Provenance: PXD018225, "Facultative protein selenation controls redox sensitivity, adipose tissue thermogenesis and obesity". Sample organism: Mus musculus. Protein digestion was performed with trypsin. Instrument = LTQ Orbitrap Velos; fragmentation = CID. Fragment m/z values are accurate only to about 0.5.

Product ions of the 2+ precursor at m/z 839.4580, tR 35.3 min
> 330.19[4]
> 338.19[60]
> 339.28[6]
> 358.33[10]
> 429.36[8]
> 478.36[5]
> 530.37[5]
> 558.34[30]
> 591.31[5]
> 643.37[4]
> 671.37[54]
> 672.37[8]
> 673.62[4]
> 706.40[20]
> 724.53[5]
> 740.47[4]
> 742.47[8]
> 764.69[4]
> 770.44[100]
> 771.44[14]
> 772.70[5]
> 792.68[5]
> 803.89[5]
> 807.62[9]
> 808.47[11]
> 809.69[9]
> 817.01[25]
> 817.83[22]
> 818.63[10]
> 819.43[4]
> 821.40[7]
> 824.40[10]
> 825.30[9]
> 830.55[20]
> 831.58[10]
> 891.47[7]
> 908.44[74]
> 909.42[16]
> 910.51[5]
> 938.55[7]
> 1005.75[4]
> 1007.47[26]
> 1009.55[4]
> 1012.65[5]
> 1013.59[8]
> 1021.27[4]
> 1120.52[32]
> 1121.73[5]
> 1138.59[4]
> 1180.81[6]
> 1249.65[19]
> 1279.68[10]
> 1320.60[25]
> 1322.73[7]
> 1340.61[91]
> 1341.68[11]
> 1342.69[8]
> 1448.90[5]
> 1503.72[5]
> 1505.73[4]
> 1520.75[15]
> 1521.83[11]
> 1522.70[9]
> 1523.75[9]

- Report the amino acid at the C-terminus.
  R (arginine).

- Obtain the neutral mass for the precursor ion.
  1676.901 Da, where the mass equals 2 times (m/z − 1.00728).

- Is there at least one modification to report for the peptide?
  Yes. Modification list: a TMT 6/10/11-plex tag on the N-terminus.

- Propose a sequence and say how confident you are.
  1. (tmt)-QAELVPATVSDYR - 99%

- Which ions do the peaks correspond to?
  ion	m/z
a1	330.19
y2	338.19
b1	358.33
b2	429.36
a3	530.37
b3	558.34
a4	643.37
b4	671.37
b4 isotope	672.37
y6	740.47
a5	742.47
b5	770.44
b5 isotope	771.44
parent-H2O 2+	830.55
y8-NH3	891.47
y8	908.44
y8 isotope	909.42
b7	938.55
y9	1007.47
y10	1120.52
b9	1138.59
y11	1249.65
y12	1320.60
b11-H2O	1322.73
b11	1340.61
b11 isotope	1341.68
b12	1503.72

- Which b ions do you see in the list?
  b1, b2, b3, b4, b5, b7, b9, b11 and b12.

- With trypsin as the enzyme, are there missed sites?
  None.